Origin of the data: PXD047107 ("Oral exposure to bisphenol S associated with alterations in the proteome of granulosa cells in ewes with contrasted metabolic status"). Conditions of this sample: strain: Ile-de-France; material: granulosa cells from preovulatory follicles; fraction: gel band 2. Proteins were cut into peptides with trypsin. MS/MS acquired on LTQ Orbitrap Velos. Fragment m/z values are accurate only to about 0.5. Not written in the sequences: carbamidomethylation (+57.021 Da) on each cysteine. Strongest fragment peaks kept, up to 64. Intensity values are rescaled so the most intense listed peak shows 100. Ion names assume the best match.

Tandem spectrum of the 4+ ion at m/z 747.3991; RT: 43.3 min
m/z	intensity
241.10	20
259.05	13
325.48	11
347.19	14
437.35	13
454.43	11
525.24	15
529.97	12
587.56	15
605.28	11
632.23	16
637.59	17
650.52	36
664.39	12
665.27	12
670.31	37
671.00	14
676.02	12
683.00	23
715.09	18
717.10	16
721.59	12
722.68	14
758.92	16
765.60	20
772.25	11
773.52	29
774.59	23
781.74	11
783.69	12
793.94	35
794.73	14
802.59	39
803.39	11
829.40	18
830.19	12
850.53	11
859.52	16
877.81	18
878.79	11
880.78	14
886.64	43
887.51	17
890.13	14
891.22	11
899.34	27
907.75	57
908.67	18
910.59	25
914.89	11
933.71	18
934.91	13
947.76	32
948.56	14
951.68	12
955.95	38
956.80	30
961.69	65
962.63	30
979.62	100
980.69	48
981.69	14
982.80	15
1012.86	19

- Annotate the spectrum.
  y3 at 347.19; y7 at 773.52; y14++ at 758.92; y15++ at 802.59; y17++ at 907.75; y18++ at 955.95; y19+++ at 670.31; y25+++ at 886.64; b2 at 259.05; b9 at 979.62; b11++ at 587.56; b2-H2O at 241.10; b9 isotope at 980.69

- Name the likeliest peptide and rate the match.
  EEAPSLRPVPPPISGGGYRPRPVTETAR (confidence 99%)

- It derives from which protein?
  Fibrinogen beta chain (JEQ12_007054, A0A836CUX2), residues 57 to 84; it is shared, with other genes numbering 1.

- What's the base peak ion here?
  m/z 979.62 is identified as b9, representing the first 9 residues (EEAPSLRPV), charge 1+.

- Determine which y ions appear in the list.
  y3, y7, y14, y15, y17, y18, y19 and y25.

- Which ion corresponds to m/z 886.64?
  For m/z 886.64, the assignment is y25+++: the last 25 residues (PSLRPVPPPISGGGYRPRPVTETAR), charge 3+.